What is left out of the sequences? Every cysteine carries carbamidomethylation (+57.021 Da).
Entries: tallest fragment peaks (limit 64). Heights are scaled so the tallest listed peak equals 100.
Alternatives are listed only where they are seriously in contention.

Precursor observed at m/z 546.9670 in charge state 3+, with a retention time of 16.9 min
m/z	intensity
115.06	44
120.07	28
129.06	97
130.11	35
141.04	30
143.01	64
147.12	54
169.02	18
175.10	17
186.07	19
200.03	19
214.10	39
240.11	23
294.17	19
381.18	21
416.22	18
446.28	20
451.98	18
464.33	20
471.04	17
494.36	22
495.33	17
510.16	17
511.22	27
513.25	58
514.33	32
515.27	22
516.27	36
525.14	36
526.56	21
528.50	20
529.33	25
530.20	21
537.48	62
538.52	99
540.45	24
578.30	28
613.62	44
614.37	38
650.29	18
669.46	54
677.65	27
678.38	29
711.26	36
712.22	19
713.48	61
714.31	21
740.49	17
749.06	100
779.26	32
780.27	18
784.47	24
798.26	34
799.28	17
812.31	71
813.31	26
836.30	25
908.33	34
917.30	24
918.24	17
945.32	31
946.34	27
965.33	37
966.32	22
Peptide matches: {"AAAAQASQKPTTPPATK": 0.99}
Modified residues: none | Formula: C70H119N21O24 | Bonds covered: 10 of 16 | From protein: ATP synthase subunit beta (A0A913WY50) | Position in protein: 52-68 | Organism: Exaiptasia diaphana | Neutral mass: 1637.879 Da | Termini: one end was not made by the enzyme | Order not shown by the fragments: A4-Q5, S7-Q8, P10-T12, P14-T16
Fragment matches:
115.06	44	a2
120.07	28	n/a
129.06	97	y1-H2O
130.11	35	n/a
141.04	30	n/a
143.01	64	b2
147.12	54	y1
169.02	18	n/a
175.10	17	n/a
186.07	19	a3
200.03	19	n/a
214.10	39	b3
240.11	23	n/a
294.17	19	n/a
381.18	21	n/a
416.22	18	y4
446.28	20	n/a
451.98	18	n/a
464.33	20	n/a
471.04	17	y9^2+
494.36	22	n/a
495.33	17	n/a
510.16	17	n/a
511.22	27	n/a
513.25	58	y5
514.33	32	n/a
515.27	22	n/a
516.27	36	n/a
525.14	36	n/a
526.56	21	n/a
528.50	20	n/a
529.33	25	n/a
530.20	21	n/a
537.48	62	n/a
538.52	99	n/a
540.45	24	n/a
578.30	28	y11^2+
613.62	44	y12^2+
614.37	38	n/a
650.29	18	n/a
669.46	54	n/a
677.65	27	n/a
678.38	29	n/a
711.26	36	n/a
712.22	19	n/a
713.48	61	y14^2+
714.31	21	n/a
740.49	17	n/a
749.06	100	y15^2+
779.26	32	n/a
780.27	18	n/a
784.47	24	y16^2+
798.26	34	n/a
799.28	17	n/a
812.31	71	y8
813.31	26	y8 isotope
836.30	25	n/a
908.33	34	n/a
917.30	24	n/a
918.24	17	n/a
945.32	31	n/a
946.34	27	n/a
965.33	37	n/a
966.32	22	n/a

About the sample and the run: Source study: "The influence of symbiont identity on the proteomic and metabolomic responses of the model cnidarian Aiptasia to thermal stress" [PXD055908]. This sample is of Exaiptasia diaphana origin. Host fraction separated from symbionts by centrifugation, freeze-dried; proteins from metabolite-extraction pellet by filter-aided prep (SDC, reduction, alkylation, trypsin), C18 desalting; nanoLC C18 gradient, Orbitrap Fusion Lumos DDA top-20 HCD, ion-trap MS2. The sample: material: host tissue fraction (symbionts removed). The proteins had been digested by trypsin. Mass spectrometer: Orbitrap Fusion Lumos. Fragmentation method: HCD. Fragment m/z values are accurate only to about 0.5.